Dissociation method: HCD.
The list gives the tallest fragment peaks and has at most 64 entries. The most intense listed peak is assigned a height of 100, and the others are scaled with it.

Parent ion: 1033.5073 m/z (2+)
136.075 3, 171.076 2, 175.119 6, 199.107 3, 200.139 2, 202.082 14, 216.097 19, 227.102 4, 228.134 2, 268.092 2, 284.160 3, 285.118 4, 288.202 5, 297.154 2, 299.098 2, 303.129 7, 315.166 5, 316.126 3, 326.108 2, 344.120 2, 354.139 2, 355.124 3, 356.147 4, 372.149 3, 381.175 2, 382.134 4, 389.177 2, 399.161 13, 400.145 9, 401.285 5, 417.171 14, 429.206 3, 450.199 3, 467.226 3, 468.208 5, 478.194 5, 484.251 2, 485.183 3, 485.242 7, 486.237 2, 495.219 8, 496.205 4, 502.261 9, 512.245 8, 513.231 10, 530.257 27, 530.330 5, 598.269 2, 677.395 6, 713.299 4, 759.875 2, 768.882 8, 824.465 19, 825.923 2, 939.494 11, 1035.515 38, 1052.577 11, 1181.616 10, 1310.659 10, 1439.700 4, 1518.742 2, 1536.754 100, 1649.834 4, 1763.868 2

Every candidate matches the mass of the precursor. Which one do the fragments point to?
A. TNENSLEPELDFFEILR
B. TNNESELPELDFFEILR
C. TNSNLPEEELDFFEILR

Selected: C, TNSNLPEEELDFFEILR.

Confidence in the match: confident, 99%
What each peak is: y1 +R = 175.119; y2 +L = 288.202; y3 +I = 401.285; y4 +E = 530.330; y5 +F = 677.395; y6 +F = 824.465; y7 +D = 939.494; y8 +L = 1052.577; y9 +E = 1181.616; y10 +E = 1310.659; y11 +E = 1439.700; y12 +P = 1536.754; y12++ = 768.882; y13 +L = 1649.834; y14 +N = 1763.868; b2 +TN = 216.097; b3 +S = 303.129; b4 +N = 417.171; b5 +L = 530.257; y12-H2O = 1518.742; y12-H2O++ = 759.875; b3-H2O = 285.118; b4-H2O = 399.161; b4-NH3 = 400.145; b5-H2O = 512.245; b5-NH3 = 513.231; a4 = 389.177; a5 = 502.261; internal-PE-CO = 199.107; internal-NL-CO = 200.139; internal-NS = 202.082; internal-PE = 227.102; internal-NL = 228.134; internal-SNL-H2O = 297.154; internal-SNL = 315.166; internal-NSN = 316.126; internal-PEE = 356.147; internal-NSNL = 429.206; internal-PEEEL = 598.269; internal-PEEELD = 713.299